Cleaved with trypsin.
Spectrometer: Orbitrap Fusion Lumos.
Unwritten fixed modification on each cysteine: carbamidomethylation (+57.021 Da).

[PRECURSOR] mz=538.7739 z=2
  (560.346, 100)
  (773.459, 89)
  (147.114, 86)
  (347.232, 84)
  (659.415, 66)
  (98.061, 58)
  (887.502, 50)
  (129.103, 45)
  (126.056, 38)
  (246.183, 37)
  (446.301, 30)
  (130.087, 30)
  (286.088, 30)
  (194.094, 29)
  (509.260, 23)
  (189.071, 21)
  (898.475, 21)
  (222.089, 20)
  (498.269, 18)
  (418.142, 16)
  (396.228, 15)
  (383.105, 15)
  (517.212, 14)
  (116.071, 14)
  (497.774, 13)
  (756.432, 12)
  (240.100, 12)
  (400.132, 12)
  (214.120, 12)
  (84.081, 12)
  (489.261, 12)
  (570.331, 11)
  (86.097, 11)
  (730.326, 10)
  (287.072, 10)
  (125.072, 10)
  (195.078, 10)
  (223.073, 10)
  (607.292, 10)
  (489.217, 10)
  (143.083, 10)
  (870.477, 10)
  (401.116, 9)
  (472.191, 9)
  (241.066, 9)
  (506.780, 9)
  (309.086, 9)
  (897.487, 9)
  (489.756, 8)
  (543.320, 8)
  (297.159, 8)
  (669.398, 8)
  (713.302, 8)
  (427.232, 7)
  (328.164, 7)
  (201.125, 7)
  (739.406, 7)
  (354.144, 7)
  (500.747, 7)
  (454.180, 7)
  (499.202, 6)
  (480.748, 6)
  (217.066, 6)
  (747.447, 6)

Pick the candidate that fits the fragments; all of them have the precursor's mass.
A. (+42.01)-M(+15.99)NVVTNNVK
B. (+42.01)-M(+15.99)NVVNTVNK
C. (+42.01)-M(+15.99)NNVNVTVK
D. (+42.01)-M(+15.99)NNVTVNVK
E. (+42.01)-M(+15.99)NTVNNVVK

C: (+42.01)-M(+15.99)NNVNVTVK. In terms of matched b and y ions, the counts are 4 for A, 3 for B, 11 for C, 8 for D and 4 for E.

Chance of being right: 90%
Peaks accounted for: y_1 147.114; y_2 246.183; y_3 347.232; y_4 446.301; y_5 560.346; y_6 659.415; y_7 773.459; y_8 887.502; b_3 418.142; b_4 517.212; b_6 730.326; y_1-H2O 129.103; y_1-NH3 130.087; y_5-NH3 543.320; y_7-NH3 756.432; y_8-NH3 870.477; b_2-CH4SO 240.100; b_2-H2O 286.088; b_2-NH3 287.072; b_3-CH4SO 354.144; b_3-H2O 400.132; b_3-NH3 401.116; b_4-H2O 499.202; b_6-NH3 713.302; a_4 489.217; prec-CH4SO^2+ 506.780; VT internal 201.125; NV internal 214.120; NNV internal 328.164; NVNV internal 427.232; imm(K-NH3) 84.081